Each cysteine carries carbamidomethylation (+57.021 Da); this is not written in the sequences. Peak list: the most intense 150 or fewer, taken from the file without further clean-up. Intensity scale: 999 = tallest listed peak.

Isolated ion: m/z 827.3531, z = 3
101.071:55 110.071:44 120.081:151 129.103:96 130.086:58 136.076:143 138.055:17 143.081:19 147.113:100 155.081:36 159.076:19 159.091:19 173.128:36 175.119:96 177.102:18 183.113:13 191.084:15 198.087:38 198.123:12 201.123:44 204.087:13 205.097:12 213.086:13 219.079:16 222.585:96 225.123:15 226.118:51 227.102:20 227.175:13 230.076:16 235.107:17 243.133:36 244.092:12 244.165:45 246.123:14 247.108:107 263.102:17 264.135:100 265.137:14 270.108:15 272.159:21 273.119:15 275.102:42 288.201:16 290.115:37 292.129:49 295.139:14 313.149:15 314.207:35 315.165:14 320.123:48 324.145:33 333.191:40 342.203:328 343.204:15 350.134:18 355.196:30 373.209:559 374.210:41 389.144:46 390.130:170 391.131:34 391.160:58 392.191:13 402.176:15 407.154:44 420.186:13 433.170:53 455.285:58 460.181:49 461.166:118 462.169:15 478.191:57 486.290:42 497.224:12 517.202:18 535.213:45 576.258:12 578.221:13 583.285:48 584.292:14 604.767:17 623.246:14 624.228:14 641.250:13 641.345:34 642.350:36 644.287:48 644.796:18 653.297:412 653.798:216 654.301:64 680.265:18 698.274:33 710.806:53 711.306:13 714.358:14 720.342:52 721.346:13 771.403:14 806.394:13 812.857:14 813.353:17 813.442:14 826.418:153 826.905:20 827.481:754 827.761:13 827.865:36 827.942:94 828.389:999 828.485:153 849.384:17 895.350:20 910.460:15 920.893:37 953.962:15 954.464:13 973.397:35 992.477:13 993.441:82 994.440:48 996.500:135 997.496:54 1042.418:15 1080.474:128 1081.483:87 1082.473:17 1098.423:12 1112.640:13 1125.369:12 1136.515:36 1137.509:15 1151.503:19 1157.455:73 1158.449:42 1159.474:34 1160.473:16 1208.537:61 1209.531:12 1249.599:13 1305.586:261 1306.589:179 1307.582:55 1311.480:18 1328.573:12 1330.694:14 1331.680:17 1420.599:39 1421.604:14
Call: QYDAYGSAGFDPGASGSQ[Deamidated]HSYWK, near certain
Formula: C111H146N28O38
Share of listed intensity explained: 45%
Bonds covered: 17 of 22
Protein: DnaJ homolog subfamily A member 3, mitochondrial (DNAJA3, Q96EY1)
Precursor neutral mass: 2479.037 Da
Peaks accounted for: 101.071 a1, 110.071 Imm-H, 120.081 Imm-F, 129.103 y1-H2O, 130.086 y1-NH3, 136.076 Imm-Y, 147.113 y1, 155.081 internal PG, 159.076 internal SA, 159.091 Imm-W, 177.102 internal GF-CO, 205.097 internal GF, 213.086 internal DP, 226.118 internal PGA, 235.107 internal AY, 263.102 internal FD, 264.135 a2, 265.137 a2 iso1, 270.108 internal DPG, 273.119 internal GSAG, 275.102 b2-NH3, 292.129 b2, 313.149 internal PGAS, 320.123 internal GFD, 333.191 y2, 350.134 internal YDA, 389.144 b3-H2O, 390.130 b3-NH3, 391.131 b3-NH3 iso1, 391.160 internal AGFD, 407.154 b3, 460.181 b4-H2O, 461.166 b4-NH3, 462.169 b4-NH3 iso1, 478.191 b4, 497.224 y8++, 517.202 internal Q[Deamidated]HSY, 576.258 y10++, 583.285 y4, 584.292 y4 iso1, 604.767 y11++, 623.246 b5-H2O, 624.228 b5-NH3, 641.250 b5, 644.287 y12-H2O++, 653.297 y12++, 653.798 y12++ iso1, 654.301 y12++ iso2, 680.265 b6-H2O, 698.274 b6, 710.806 y13++, 711.306 y13++ iso1, 720.342 y5, 721.346 y5 iso1, 812.857 y15++, 813.353 y15++ iso1, 849.384 y6, 895.350 b9-H2O, 993.441 y8, 994.440 y8 iso1, 1042.418 b10-H2O, 1080.474 y9, 1081.483 y9 iso1, 1151.503 y10, 1157.455 b11-H2O, 1158.449 b11-H2O iso1, 1208.537 y11, 1209.531 y11 iso1, 1305.586 y12, 1306.589 y12 iso1, 1307.582 y12 iso2, 1420.599 y13, 1421.604 y13 iso1

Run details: The sample comes from Homo sapiens. Experimental condition: material: kidney tissue; method: LC-MS/MS, Q Exactive HF. The protein sample was treated with trypsin for digestion. Fragmented using HCD.